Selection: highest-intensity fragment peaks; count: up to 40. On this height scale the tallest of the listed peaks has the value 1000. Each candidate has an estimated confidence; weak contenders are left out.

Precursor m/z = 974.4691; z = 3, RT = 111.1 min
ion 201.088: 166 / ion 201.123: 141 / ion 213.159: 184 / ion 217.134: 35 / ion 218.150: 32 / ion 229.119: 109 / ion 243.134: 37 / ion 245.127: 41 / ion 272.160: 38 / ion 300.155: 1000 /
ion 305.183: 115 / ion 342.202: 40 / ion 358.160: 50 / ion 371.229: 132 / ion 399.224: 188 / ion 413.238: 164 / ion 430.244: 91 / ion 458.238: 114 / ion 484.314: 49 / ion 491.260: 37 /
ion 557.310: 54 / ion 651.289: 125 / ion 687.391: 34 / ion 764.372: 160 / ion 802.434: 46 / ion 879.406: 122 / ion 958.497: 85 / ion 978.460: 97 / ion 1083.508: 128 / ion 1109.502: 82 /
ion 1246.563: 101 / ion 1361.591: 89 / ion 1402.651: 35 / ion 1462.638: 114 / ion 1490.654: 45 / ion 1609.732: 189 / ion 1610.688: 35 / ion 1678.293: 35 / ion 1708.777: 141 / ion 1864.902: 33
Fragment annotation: 218.150: y2 +AK | 305.183: y3 +S | 491.260: y4 +W | 651.289: y5 +C(+57.02) | 764.372: y6 +I | 879.406: y7 +D | 978.460: y8 +V | 1109.502: y9 +M | 1246.563: y10 +H | 1361.591: y11 +D | 1462.638: y12 +T | 1609.732: y13 +F | 1708.777: y14 +V | 1864.902: y16 +GV | 1083.508: y19(2+) +PGF | 300.155: b3 +VAE | 399.224: b4 +V | 201.123: y2-NH3 | 1402.651: y25-H2O(2+) | 272.160: a3 | 371.229: a4 | 201.088: internal-AE | 213.159: internal-VL | 229.119: internal-EV | 243.134: internal-LE | 342.202: internal-EVL | 358.160: internal-LED | 413.238: internal-AEVL | 458.238: internal-PGFGV | 557.310: internal-PGFGVV
First choice: VAEVLEDPGFGVVFTDHMVDIC(+57.02)WSAK (confidence 0.98)
Theoretical neutral mass: 2920.3776 Da | Precursor error: +2.7 ppm | Bonds covered: 17 of 25 | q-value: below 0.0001 | Order not shown by the fragments: V1-E3, L5-D7, P8-F10, G11-V12, A25-K26

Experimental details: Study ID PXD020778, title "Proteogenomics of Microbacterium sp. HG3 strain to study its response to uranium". Species sampled: Microbacterium sp. The sample: strain: HG3. Digestion protease: trypsin. Data acquired on Q Exactive HF.